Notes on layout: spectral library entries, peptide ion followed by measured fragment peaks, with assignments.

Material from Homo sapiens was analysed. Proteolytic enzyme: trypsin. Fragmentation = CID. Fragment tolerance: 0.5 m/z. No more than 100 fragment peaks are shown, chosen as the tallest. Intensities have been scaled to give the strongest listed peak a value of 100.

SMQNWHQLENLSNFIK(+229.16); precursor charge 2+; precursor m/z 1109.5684
376.32 (32) <y1>
489.40 (15) <y2>
636.55 (22) <y3>
647.40 (14) <b5>
739.45 (7)
750.47 (24) <y4>
756.37 (11) <a6>
767.33 (7) <b6-NH3>
784.31 (38) <b6>
785.60 (7)
786.43 (28) <y11++>
787.14 (15)
794.40 (7)
801.52 (11)
807.37 (12)
837.52 (75) <y5>
838.56 (12) <y5 isotope>
879.63 (17) <y12++>
895.50 (9)
896.47 (8)
905.27 (10)
907.67 (12)
912.36 (60) <b7>
913.42 (18) <b7 isotope>
930.36 (7)
936.61 (16) <y13++>
950.59 (42) <y6>
983.56 (12)
991.83 (28)
992.59 (15)
996.77 (8)
997.57 (15)
1000.86 (12) <y14++>
1007.68 (8)
1008.56 (9) <b8-NH3>
1019.02 (9)
1025.50 (34) <b8>
1026.47 (18) <b8 isotope>
1031.73 (7)
1047.70 (9) <y7-NH3>
1048.99 (11)
1051.56 (7)
1063.63 (9)
1064.70 (91) <y7>
1065.68 (28) <y7 isotope>
1066.65 (8)
1070.90 (13)
1071.85 (9)
1074.08 (9)
1074.90 (17)
1075.99 (13)
1078.74 (9)
1083.21 (19)
1084.05 (18)
1084.77 (7)
1086.80 (10)
1087.61 (9)
1088.61 (8)
1092.21 (88)
1093.28 (19)
1094.01 (7)
1100.44 (12)
1101.28 (53)
1154.60 (39) <b9>
1155.49 (18) <b9 isotope>
1175.72 (7) <y8-H2O>
1176.64 (12) <y8-NH3>
1193.71 (74) <y8>
1194.74 (31) <y8 isotope>
1251.56 (8) <b10-NH3>
1257.97 (8)
1268.56 (19) <b10>
1269.63 (21)
1270.97 (9)
1289.74 (12) <y9-NH3>
1306.78 (100) <y9>
1307.78 (38) <y9 isotope>
1336.43 (10)
1363.43 (8)
1364.74 (12) <b11-NH3>
1367.22 (8)
1367.98 (7)
1381.68 (37) <b11>
1382.67 (21) <b11 isotope>
1399.94 (9)
1416.88 (20) <y10-H2O>
1417.80 (30) <y10-NH3>
1418.95 (12) <y10-NH3 isotope>
1434.87 (66) <y10>
1435.87 (25) <y10 isotope>
1450.81 (7) <b12-H2O>
1554.94 (11)
1571.93 (69) <y11>
1572.91 (31) <y11 isotope>
1582.87 (12) <b13>
1729.93 (17) <b14>
1730.86 (12) <b14 isotope>
1826.01 (9)
1843.01 (53) <b15>
1844.05 (24) <b15 isotope>
Assignment confidence: near certain, 99%

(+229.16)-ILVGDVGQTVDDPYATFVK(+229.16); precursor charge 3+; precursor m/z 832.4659
343.36 (1)
376.35 (14) <y1>
415.33 (1)
475.38 (26) <y2>
476.40 (6) <y2 isotope>
518.91 (6)
527.71 (4)
528.32 (2)
548.06 (8) <b9-H2O++>
555.39 (2)
556.71 (3)
557.52 (2)
585.40 (1)
594.19 (1)
597.48 (13) <b10-H2O++>
598.42 (2)
606.49 (2)
612.68 (1)
616.36 (1)
622.34 (10) <y3>
623.27 (2) <y3 isotope>
645.22 (2)
649.37 (1)
662.44 (2)
663.40 (2)
723.45 (13) <y4>
724.53 (4) <y4 isotope>
727.50 (4) <b5>
728.49 (1) <b5 isotope>
743.04 (5) <y11++>
744.05 (2)
762.33 (3)
763.99 (3)
769.69 (4)
770.47 (4)
794.47 (5) <y5>
795.56 (2) <y5 isotope>
797.59 (3)
801.71 (2)
802.69 (3)
803.60 (1)
806.41 (2)
807.06 (8) <y12++>
808.09 (2)
809.70 (2)
810.38 (1)
811.25 (2)
812.03 (2)
813.47 (2)
814.76 (10)
815.68 (12)
816.90 (5)
818.98 (2)
819.58 (5)
820.29 (7)
821.03 (9)
822.95 (1)
823.95 (100)
825.37 (3)
851.36 (6)
851.97 (3)
878.05 (4) <b15-H2O++>
884.58 (2)
887.16 (21) <b15++>
888.07 (2)
908.08 (1)
915.83 (1)
919.81 (2)
928.66 (15) <b16-H2O++>
929.49 (2)
937.69 (17) <b16++>
938.57 (2)
973.79 (1)
988.37 (1)
993.13 (2)
1002.22 (64) <b17-H2O++>
1003.04 (16)
1003.83 (1)
1010.94 (4)
1011.60 (9) <b8>
1012.62 (3) <b8 isotope>
1051.94 (6)
1052.88 (2)
1054.60 (6) <y7>
1055.60 (3) <y7 isotope>
1060.79 (30) <b18++>
1061.64 (7)
1112.64 (2) <b9>
1114.62 (2)
1169.66 (2) <y8>
1211.77 (4) <b10>
1212.77 (2) <b10 isotope>
1266.59 (2)
1284.70 (7) <y9>
1285.72 (2) <y9 isotope>
1326.85 (3) <b11>
1327.75 (2) <b11 isotope>
1441.80 (12) <b12>
1442.79 (8) <b12 isotope>
1443.80 (1)
Assignment confidence: near certain, 99%

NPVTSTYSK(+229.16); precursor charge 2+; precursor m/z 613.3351
230.23 (6)
294.24 (5) <b3-NH3>
311.30 (9) <b3>
355.14 (7)
356.13 (11)
357.13 (12)
358.16 (11)
376.40 (15) <y1>
393.32 (4)
395.37 (5)
412.29 (9) <b4>
415.44 (6)
463.36 (46) <y2>
464.30 (8) <y2 isotope>
481.29 (7) <b5-H2O>
492.46 (4)
507.85 (7) <y7++>
513.50 (6)
514.38 (10)
546.45 (5)
547.35 (4)
548.44 (7)
549.42 (6)
554.58 (6)
555.72 (5)
556.34 (7) <y8++>
557.11 (9)
559.68 (4)
561.58 (9)
563.40 (4)
565.17 (9)
567.39 (5)
568.53 (11)
569.44 (12)
570.58 (9)
571.54 (9)
572.48 (6)
574.60 (5)
575.46 (5)
577.48 (31)
578.29 (24)
579.04 (7)
580.12 (4)
581.30 (38)
582.45 (31)
583.46 (13)
584.47 (8)
585.29 (5)
586.72 (31)
588.43 (10)
590.10 (7)
591.06 (42)
591.82 (11)
592.62 (100)
593.93 (11)
595.33 (83)
596.30 (12)
597.25 (6)
598.36 (8)
600.32 (6) <b6>
601.30 (7)
602.02 (12)
603.64 (21)
604.27 (44) <precursor-H2O++>
605.01 (20)
607.25 (29)
607.86 (31)
626.33 (24) <y3>
627.42 (6) <y3 isotope>
642.36 (5)
668.20 (4)
723.35 (4)
727.45 (23) <y4>
728.39 (8) <y4 isotope>
745.34 (12) <b7-H2O>
746.37 (5)
763.44 (15) <b7>
765.15 (6)
771.39 (6)
778.42 (6)
781.37 (4)
782.46 (4)
789.96 (4)
796.36 (5)
801.44 (9)
814.47 (27) <y5>
815.50 (10) <y5 isotope>
832.55 (10)
833.40 (12) <b8-NH3>
840.56 (6)
841.38 (4)
850.46 (7) <b8>
915.48 (27) <y6>
916.51 (12) <y6 isotope>
944.60 (5)
1014.70 (6)
1067.65 (5)
1068.61 (6)
1069.70 (4)
1070.78 (4)
Assignment confidence: near certain, 99%